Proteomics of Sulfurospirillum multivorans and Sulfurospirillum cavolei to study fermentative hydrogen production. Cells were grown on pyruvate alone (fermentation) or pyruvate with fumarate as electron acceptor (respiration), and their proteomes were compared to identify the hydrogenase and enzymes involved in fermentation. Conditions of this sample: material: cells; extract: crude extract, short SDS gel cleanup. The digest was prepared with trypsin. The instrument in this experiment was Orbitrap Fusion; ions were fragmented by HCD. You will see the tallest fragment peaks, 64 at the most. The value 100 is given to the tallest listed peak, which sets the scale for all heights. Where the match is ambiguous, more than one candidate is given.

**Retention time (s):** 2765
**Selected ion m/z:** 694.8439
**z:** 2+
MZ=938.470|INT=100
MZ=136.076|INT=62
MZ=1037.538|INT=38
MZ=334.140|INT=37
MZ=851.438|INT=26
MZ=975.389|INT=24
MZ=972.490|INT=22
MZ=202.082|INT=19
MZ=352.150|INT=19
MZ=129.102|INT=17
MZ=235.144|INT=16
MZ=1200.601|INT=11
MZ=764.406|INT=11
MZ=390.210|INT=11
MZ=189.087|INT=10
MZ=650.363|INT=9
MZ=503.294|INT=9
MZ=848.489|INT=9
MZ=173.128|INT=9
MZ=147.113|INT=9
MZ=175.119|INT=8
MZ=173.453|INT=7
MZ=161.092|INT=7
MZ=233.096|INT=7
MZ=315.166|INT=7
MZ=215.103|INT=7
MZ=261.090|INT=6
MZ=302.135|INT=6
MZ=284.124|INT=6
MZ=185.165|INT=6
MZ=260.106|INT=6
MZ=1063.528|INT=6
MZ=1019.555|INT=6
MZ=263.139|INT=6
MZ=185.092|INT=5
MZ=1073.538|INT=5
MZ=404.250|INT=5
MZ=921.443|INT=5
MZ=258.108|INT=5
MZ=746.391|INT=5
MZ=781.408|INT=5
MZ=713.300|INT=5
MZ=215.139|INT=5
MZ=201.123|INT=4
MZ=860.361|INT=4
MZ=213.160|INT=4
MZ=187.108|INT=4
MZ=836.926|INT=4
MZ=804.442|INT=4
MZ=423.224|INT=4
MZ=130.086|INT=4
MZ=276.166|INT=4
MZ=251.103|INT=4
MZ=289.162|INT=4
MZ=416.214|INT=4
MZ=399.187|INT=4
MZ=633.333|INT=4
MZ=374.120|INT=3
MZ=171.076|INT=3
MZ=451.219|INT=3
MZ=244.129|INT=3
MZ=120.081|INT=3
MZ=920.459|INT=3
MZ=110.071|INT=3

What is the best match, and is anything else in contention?
TSYVSSNFLTNR
Confidence: firm, 99%

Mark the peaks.
y1 at 175.119, y2 at 289.162, y3 at 390.210, y4 at 503.294, y5 at 650.363, y6 at 764.406, y7 at 851.438, y8 at 938.470, y9 at 1037.538, y10 at 1200.601, b2 at 189.087, b3 at 352.150, b4 at 451.219, y5-NH3 at 633.333, y6-H2O at 746.391, y8-H2O at 920.459, y8-NH3 at 921.443, b2-H2O at 171.076, b3-H2O at 334.140, a2 at 161.092, a4 at 423.224, internal VS at 187.108, internal SN at 202.082, internal LT at 215.139, internal YV-CO at 235.144, internal SY at 251.103, internal YV at 263.139, F immonium at 120.081, Y immonium at 136.076

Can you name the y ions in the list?
y1, y2, y3, y4, y5, y6, y7, y8, y9 and y10.